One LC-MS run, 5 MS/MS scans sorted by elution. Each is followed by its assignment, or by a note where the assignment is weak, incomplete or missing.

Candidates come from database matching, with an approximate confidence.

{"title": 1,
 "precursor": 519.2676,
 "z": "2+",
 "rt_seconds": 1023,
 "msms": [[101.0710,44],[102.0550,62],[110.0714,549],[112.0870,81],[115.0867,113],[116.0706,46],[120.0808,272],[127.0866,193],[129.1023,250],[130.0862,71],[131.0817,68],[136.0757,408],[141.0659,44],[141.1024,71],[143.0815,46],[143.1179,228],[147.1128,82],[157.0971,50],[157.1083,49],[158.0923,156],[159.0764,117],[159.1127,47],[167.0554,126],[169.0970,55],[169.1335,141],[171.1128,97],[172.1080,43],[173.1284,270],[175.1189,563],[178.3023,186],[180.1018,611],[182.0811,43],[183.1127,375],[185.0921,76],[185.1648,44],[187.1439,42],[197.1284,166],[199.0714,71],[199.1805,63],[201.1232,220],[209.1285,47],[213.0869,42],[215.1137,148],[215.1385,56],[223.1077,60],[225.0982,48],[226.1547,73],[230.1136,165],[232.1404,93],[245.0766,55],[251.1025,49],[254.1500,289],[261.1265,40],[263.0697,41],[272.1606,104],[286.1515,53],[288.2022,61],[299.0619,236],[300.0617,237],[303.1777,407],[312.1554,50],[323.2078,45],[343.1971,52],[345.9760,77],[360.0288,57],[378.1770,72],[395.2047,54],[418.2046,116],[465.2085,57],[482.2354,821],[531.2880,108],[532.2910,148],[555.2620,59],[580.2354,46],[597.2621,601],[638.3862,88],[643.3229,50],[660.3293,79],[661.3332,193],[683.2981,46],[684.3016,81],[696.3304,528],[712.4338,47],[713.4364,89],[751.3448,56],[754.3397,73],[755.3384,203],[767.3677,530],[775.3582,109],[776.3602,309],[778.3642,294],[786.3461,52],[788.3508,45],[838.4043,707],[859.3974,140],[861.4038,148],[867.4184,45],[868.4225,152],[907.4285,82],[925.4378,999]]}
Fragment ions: {"y1 +R": 175.1189, "y5": 683.2981, "y6 +A": 754.3397, "y7 +I": 867.4184, "b2 +AV": 171.1128, "y1-H2O": 157.1083, "y1-NH3": 158.0923, "y2-H2O": 286.1515, "a2": 143.1179, "imm(E)": 102.0550, "imm(R-NH3)": 112.0870, "imm(Y)": 136.0757}
Rank 1: AVIAESYER, uncertain, 50%
Measured neutral mass: 1036.521 Da

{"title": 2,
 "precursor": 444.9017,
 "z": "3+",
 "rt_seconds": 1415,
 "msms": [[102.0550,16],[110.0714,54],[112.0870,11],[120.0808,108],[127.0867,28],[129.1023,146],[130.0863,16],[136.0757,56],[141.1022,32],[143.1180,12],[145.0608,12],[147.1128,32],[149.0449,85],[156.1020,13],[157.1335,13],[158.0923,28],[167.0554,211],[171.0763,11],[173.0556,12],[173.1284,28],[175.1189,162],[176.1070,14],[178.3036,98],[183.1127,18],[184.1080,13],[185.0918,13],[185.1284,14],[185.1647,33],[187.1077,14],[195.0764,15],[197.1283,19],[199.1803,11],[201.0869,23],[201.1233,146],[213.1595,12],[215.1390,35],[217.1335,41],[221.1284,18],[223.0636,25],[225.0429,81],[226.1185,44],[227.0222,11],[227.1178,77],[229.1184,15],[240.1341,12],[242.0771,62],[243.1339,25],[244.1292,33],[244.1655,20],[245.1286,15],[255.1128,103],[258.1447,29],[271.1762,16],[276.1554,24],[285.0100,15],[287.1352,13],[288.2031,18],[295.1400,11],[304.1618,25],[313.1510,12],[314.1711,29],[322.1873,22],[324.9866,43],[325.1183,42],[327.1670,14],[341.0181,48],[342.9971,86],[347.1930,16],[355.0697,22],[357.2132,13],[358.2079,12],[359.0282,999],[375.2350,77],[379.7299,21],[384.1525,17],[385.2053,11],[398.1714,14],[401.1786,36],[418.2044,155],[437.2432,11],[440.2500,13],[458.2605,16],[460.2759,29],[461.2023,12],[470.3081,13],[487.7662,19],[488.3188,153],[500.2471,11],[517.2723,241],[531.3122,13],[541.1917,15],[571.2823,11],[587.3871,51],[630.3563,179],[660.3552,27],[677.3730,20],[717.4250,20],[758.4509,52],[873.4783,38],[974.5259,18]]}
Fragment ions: {"y1 +R": 175.1189, "y2 +E": 304.1618, "y3 +N": 418.2044, "y4 +V": 517.2723, "y5 +L": 630.3563, "y6 +K": 758.4509, "y6++": 379.7299, "y7 +D": 873.4783, "y7++": 437.2432, "y8 +T": 974.5259, "y8++": 487.7662, "y1-NH3": 158.0923, "y2-NH3": 287.1352, "y3-NH3": 401.1786, "y4-NH3": 500.2471, "b2-NH3": 195.0764, "b10-NH3++": 571.2823, "a2": 184.1080, "internal DKL": 357.2132, "internal TDKL": 458.2605, "internal PFTD": 461.2023, "imm(E)": 102.0550, "imm(R-NH3)": 112.0870, "imm(F)": 120.0808}
Rank 1: NPFTDKLVNER, secure, 99%
Intensity explained: 25%
Measured neutral mass: 1331.683 Da

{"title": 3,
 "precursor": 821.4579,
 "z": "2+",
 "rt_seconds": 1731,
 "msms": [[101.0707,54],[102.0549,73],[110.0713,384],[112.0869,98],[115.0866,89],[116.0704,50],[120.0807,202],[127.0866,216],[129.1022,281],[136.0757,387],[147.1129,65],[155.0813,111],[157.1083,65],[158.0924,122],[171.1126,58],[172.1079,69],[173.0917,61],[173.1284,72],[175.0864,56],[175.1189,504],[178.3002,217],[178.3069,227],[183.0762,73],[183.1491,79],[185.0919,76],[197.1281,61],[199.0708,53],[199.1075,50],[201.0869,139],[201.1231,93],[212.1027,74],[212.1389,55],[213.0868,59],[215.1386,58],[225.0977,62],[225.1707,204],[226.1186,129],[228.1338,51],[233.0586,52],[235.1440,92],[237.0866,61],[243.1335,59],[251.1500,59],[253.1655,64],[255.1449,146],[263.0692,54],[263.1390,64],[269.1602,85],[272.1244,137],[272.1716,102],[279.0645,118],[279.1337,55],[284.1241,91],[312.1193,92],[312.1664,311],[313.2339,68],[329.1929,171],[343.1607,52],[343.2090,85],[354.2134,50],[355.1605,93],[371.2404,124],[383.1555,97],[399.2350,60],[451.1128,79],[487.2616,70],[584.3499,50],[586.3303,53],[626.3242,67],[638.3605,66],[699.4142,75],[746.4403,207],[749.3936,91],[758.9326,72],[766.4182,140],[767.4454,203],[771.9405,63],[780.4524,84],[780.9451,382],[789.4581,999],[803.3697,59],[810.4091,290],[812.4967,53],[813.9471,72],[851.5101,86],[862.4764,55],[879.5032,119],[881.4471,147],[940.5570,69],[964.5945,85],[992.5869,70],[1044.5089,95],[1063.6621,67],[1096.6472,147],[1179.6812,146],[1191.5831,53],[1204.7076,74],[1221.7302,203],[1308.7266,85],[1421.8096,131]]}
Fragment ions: {"y1 +R": 175.1189, "y3 +PG": 329.1929, "y5 +GT": 487.2616, "y6 +V": 586.3303, "y7 +I": 699.4142, "y8 +I": 812.4967, "y9 +Q": 940.5570, "y11 +GV": 1096.6472, "b3 +RLE": 399.2350, "y1-H2O": 157.1083, "y1-NH3": 158.0924, "y3-NH3": 312.1664, "y12-CH4SO": 1179.6812, "y13-CH4SO": 1308.7266, "y14-CH4SO": 1421.8096, "b2-NH3": 253.1655, "b6-CH4SO": 638.3605, "b7-CH4SO": 766.4182, "b8-CH4SO": 879.5032, "b9-CH4SO": 992.5869, "a3": 371.2404, "p-CH4SO++": 789.4581, "imm(Q)": 101.0707, "imm(E)": 102.0549, "imm(R-NH3)": 112.0869}
Rank 1: RLEM(+15.99)GVQIIVGTPGR, probable, 95%
Intensity explained: 32%
Measured neutral mass: 1640.901 Da

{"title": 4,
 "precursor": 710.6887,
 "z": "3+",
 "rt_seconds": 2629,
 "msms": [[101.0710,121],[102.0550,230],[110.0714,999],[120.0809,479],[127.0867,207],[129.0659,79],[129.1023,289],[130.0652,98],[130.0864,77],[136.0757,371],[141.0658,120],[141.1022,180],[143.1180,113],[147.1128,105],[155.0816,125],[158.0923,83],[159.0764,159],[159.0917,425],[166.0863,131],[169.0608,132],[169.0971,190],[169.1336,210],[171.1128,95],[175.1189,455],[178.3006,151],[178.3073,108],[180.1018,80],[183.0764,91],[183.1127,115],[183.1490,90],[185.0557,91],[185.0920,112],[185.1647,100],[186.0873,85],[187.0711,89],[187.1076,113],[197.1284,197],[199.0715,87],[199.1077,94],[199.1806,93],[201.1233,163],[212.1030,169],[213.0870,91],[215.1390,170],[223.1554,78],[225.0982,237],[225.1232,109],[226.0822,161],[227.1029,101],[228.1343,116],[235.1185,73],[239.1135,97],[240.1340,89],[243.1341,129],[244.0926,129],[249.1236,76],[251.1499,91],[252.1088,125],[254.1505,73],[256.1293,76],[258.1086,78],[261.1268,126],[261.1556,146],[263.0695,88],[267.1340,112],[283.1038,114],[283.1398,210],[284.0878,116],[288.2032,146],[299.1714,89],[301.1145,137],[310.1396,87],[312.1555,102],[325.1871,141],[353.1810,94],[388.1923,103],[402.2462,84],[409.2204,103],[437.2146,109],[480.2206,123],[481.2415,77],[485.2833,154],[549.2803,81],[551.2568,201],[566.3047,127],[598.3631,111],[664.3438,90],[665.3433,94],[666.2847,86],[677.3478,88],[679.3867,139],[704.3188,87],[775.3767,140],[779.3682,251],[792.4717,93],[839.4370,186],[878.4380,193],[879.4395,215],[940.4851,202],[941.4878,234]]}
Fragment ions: {"y1 +R": 175.1189, "y4 +LGG": 402.2462, "y5 +M(+15.99)": 549.2803, "y7 +PE": 775.3767, "y7++": 388.1923, "b3 +EAG": 258.1086, "y1-NH3": 158.0923, "y5-CH4SO": 485.2833, "y9-CH4SO": 839.4370, "y10-CH4SO": 940.4851, "b2-H2O": 183.0764, "b4-H2O": 353.1810, "b5-H2O": 481.2415, "a1": 102.0550, "imm(Q)": 101.0710, "y10-CH4SO isotope": 941.4878}
Rank 1: EAGLQVSDVGAVTGAPEM(+15.99)LGGR, uncertain, 60%
Measured neutral mass: 2129.044 Da

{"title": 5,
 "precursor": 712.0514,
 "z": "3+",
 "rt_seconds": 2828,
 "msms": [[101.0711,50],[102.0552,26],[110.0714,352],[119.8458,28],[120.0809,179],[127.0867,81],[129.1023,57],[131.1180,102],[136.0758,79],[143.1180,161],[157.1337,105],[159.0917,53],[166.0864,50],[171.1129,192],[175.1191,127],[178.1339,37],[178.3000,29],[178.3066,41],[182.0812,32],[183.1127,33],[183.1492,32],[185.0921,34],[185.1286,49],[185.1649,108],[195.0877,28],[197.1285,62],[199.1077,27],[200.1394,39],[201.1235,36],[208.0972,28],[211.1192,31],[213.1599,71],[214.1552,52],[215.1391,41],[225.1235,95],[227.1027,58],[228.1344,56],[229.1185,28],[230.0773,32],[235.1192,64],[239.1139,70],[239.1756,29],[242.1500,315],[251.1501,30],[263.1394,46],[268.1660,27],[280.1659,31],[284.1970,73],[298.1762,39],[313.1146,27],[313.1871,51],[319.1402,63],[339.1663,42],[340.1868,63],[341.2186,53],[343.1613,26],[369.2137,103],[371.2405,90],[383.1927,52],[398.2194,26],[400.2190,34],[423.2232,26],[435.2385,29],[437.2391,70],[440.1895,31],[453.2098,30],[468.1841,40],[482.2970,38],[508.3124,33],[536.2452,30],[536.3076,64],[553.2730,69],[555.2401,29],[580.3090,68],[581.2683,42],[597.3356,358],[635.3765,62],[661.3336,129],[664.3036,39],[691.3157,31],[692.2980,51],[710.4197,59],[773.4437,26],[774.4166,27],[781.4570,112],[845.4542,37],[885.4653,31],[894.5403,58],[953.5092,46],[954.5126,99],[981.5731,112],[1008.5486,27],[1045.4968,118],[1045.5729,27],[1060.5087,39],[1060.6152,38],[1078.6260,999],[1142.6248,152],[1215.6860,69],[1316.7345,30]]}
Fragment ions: {"y1 +R": 175.1191, "y3 +LM(+15.99)": 435.2385, "y5 +PE": 661.3336, "y6 +I": 774.4166, "y7 +A": 845.4542, "y9 +SL": 1045.5729, "y10 +P": 1142.6248, "b2 +VA": 171.1129, "b3 +I": 284.1970, "y3-CH4SO": 371.2405, "y5-CH4SO": 597.3356, "y6-CH4SO": 710.4197, "y7-CH4SO": 781.4570, "y8-CH4SO": 894.5403, "y9-CH4SO": 981.5731, "y10-CH4SO": 1078.6260, "y11-CH4SO": 1215.6860, "y12-CH4SO": 1316.7345, "b5-NH3": 508.3124, "a2": 143.1180, "imm(Q)": 101.0711, "imm(E)": 102.0552, "imm(H)": 110.0714}
Rank 1: VAIQLNDTHPSLAIPELM(+15.99)R, probable, 85%
Intensity explained: 44%
Measured neutral mass: 2133.132 Da

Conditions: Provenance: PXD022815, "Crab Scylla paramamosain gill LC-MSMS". The sample was prepared from Scylla paramamosain. The proteins underwent trypsin digestion. Instrument: Orbitrap Fusion Lumos, HCD.